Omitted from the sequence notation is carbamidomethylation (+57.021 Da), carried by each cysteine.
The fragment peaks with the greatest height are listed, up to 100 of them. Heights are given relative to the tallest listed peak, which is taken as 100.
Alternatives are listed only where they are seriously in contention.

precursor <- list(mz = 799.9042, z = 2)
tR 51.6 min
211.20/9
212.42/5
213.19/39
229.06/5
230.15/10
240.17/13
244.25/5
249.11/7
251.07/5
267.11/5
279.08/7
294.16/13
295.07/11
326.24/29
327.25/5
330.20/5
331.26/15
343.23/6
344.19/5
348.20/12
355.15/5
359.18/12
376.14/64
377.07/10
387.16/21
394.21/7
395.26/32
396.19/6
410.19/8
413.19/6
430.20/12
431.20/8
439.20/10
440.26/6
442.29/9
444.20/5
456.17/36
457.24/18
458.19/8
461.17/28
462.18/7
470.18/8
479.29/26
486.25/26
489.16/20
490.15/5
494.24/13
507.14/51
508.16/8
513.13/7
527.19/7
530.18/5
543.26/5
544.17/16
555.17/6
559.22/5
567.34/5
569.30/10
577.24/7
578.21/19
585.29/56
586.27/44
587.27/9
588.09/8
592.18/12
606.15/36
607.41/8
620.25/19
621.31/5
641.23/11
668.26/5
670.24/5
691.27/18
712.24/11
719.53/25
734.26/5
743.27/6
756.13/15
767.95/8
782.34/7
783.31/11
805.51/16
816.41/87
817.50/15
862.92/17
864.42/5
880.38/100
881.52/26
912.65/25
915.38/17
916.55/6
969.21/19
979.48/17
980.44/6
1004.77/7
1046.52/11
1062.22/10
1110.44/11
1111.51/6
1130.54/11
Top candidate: LPDYMVPAAFVTM[Oxidation]K (99%)
Modifications: oxidation on M13; Molecular formula: C74H115N15O20S2; Cleavages seen: 11 of 13; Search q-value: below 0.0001; Protein match: Dimodular nonribosomal peptide synthase (dhbF, P45745); Protein's organism: Bacillus subtilis; Observed mass: 1597.794 Da
Marked peaks: 880.38 y8, 816.41 b7, 395.26 y3, 326.24 b3, 461.17 a4, 881.52 y8 13C, 719.53 b6, 489.16 b4, 620.25 b5, 691.27 a6, 979.48 y9, 817.50 b7 13C, 494.24 y4, 294.16 y2, 592.18 a5, 712.24 y6, 783.31 y7, 1110.44 y10, 641.23 y5, 211.20 b2, 980.44 y9 13C, 1111.51 y10 13C, 396.19 y3 13C, 621.31 b5 13C, 490.15 b4 13C

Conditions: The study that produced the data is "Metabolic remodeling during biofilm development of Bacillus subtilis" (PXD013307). In terms of species, the sample is from Bacillus subtilis subsp. subtilis NCIB 3610 = ATCC 6051 = DSM 10. The sample: strain: NCIB 3610; material: pellicle biofilm cells; time: 28 h. Protease used: trypsin. Method used for fragmentation: HCD. Fragment tolerance: 0.5 m/z.